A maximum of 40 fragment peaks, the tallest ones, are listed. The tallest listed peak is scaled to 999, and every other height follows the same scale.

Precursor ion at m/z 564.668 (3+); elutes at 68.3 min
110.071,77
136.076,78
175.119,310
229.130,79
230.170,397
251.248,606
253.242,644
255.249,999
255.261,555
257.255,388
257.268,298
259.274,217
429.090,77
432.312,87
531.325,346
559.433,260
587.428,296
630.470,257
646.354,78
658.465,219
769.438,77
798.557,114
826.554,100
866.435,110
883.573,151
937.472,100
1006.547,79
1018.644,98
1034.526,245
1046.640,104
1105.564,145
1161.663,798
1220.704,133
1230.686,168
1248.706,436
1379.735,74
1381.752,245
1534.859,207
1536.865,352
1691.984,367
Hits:
- [TMT6plex]-K[TMT6plex]APAGYDSVVAR | very strong, 99%
PTMs: a TMT 6/10/11-plex tag on the N-terminus and a TMT 6/10/11-plex tag on K1
Calculated mass: 1690.9772 Da
Share of listed intensity explained: 52%
Backbone bonds with an ion: 9 of 11
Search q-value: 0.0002
From protein: Poly [ADP-ribose] polymerase (A0A3Q2DKA8)
Residues: 451-462
Marked peaks: 136.076 is immonium Y | 175.119 is y1 | 229.130 is y2-NH3 | 230.170 is cleaved tag | 531.325 is y5 | 559.433 is a1 | 587.428 is b1 | 630.470 is a2 | 646.354 is y6 | 658.465 is b2 | 798.557 is a4 | 826.554 is b4 | 866.435 is y8 | 883.573 is b5 | 937.472 is y9 | 1018.644 is a6 | 1034.526 is y10 | 1046.640 is b6 | 1105.564 is y11 | 1161.663 is b7 | 1220.704 is a8 | 1230.686 is b8-H2O | 1248.706 is b8 | 1691.984 is precursor

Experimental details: Species: Cyprinodon variegatus. Sample details: run type: fraction series; material: liver; sex: male; TMT mix: 5 ethinyl estradiol 100 ng/L pools and 5 solvent control (DMSO) pools; time: 7 days exposure. Peptides were generated by digestion with trypsin. Note that the instrument was LTQ Orbitrap Elite.